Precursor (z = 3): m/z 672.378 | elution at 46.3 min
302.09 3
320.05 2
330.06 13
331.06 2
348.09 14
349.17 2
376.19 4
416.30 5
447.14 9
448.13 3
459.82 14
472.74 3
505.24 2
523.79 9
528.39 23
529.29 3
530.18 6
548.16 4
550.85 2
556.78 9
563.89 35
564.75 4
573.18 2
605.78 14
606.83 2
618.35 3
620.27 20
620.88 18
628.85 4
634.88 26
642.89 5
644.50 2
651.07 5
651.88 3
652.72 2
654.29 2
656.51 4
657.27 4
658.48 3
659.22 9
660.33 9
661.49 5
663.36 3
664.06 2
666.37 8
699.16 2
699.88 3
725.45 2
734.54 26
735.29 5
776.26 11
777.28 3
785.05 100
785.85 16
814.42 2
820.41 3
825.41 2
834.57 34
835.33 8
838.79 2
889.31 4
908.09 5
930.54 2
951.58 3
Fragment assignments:
y1	376.19
y2	505.24
y3	618.35
y6++	459.82
y7++	528.39
y8++	563.89
y9++	620.27
y11++	734.54
y12++	785.05
y12+++	523.79
y13++	834.57
y13+++	556.78
y14++	908.09
y14+++	605.78
y15++	951.58
y15+++	634.88
b3	348.09
b4	447.14
b5	548.16
b7	776.26
b8	889.31
b15++	820.41
b3-H2O	330.06
b5-H2O	530.18
b6-H2O	659.22
a3	320.05
b4 M+1	448.13
b7 M+1	777.28
Candidate sequences:
1. (+42.01)-ASFVTEVLAHSGRLEK(+229.16)	99%
Matched intensity: 73% | Protein match: Centromere/kinetochore protein zw10 homolog (ZW10, O43264) | Taxon: Homo sapiens | Residues the ladder does not order: E6-V7, S11-R13

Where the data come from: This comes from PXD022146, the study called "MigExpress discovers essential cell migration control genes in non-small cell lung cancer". Sample from Homo sapiens. Recorded for this sample: material: cultured cells (cell lysate); medium: RPMI with 10% FBS. Proteins were proteolysed with trypsin. Mass spectrometer Orbitrap Fusion Lumos, fragmentation CID. MS2 resolution: low (0.5 m/z tolerance).